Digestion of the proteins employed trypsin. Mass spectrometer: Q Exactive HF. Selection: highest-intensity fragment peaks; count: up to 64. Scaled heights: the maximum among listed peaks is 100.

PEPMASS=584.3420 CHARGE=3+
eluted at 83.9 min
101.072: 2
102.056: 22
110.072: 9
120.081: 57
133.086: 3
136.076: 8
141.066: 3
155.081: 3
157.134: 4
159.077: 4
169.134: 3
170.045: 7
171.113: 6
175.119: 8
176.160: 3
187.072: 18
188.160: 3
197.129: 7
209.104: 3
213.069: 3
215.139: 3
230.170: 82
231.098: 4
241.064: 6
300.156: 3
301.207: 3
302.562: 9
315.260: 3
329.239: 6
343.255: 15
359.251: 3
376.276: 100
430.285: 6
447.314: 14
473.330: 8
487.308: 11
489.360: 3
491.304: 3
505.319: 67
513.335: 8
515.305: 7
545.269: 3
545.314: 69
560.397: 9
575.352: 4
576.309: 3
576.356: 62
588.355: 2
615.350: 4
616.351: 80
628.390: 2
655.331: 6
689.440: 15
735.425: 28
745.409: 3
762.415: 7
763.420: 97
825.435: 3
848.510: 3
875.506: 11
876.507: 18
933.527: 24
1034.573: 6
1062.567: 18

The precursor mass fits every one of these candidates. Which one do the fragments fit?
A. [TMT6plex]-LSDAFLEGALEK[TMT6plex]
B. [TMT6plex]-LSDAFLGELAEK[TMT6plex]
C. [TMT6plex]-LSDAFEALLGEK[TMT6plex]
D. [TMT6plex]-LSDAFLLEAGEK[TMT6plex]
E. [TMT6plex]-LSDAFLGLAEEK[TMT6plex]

Candidate B, [TMT6plex]-LSDAFLGELAEK[TMT6plex]. Matched b and y ions per candidate: 11 for A, 13 for B, 7 for C, 10 for D and 10 for E.

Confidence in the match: 99%
Identified fragments:
| m/z | ion |
|---|---|
| 102.056 | imm. E |
| 120.081 | imm. F |
| 159.077 | DA-CO internal |
| 171.113 | LG internal |
| 187.072 | DA internal |
| 230.170 | intact tag |
| 300.156 | LGE internal |
| 315.260 | a1 |
| 343.255 | b1 |
| 359.251 | y1-NH3 |
| 376.276 | y1 |
| 430.285 | b2 |
| 487.308 | y2-H2O |
| 505.319 | y2 |
| 545.314 | b3 |
| 576.356 | y3 |
| 588.355 | a4 |
| 616.351 | b4 |
| 689.440 | y4 |
| 735.425 | a5 |
| 745.409 | b5-H2O |
| 763.420 | b5 |
| 848.510 | a6 |
| 875.506 | y6 |
| 876.507 | b6 |
| 933.527 | b7 |
| 1034.573 | a8 |
| 1062.567 | b8 |